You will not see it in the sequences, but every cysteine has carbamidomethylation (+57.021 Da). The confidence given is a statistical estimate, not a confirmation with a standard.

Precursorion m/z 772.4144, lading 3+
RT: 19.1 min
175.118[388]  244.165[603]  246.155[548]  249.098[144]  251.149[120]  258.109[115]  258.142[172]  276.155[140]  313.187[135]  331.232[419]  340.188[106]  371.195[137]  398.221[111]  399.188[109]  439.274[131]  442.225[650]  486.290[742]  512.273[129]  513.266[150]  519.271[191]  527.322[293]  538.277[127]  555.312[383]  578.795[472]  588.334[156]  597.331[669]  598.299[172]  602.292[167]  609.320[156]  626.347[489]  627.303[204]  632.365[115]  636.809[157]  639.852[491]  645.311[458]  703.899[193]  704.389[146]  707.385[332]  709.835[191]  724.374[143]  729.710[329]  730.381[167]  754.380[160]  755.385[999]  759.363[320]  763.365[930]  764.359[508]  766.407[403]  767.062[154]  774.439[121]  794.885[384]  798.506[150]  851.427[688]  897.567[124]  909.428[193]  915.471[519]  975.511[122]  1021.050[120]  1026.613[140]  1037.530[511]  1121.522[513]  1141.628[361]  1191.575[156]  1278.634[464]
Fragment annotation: y2+ +EK (276.16), y4+ +PI (486.29), y7+ +ALK (798.51), y8+ +V (897.57), y9+ +E (1026.61), y10+ +D (1141.63), y11++ +H (639.85), y12++ +K (703.90), b4+ (439.27), b8+ (909.43), b9+ +K (1037.53), b9++ (519.27), b11++ +HD (645.31), b12++ +E (709.84), b13++ +V (759.36), b14++ +A (794.89), b15++ +L (851.43), b16++ +K (915.47), y2-H2O+ (258.14), b7-NH3+ (763.37), b10-H2O++ (578.80), precursor-H2O+++ (766.41)
Candidate sequences: {"RGPKPDEEKHDEVALKPIEK": "confident, 99%"}
PTMs: none; Molecular formula: C101H167N29O33; Error: -2.9 ppm; Intensity explained: 41%; Cleavages seen: 11 of 19; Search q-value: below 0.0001; Precursor neutral mass: 2314.221 Da

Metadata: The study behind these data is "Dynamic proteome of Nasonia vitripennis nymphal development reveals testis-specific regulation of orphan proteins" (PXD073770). Species: Nasonia vitripennis. Digest: trypsin. The spectra were recorded on Q Exactive HF.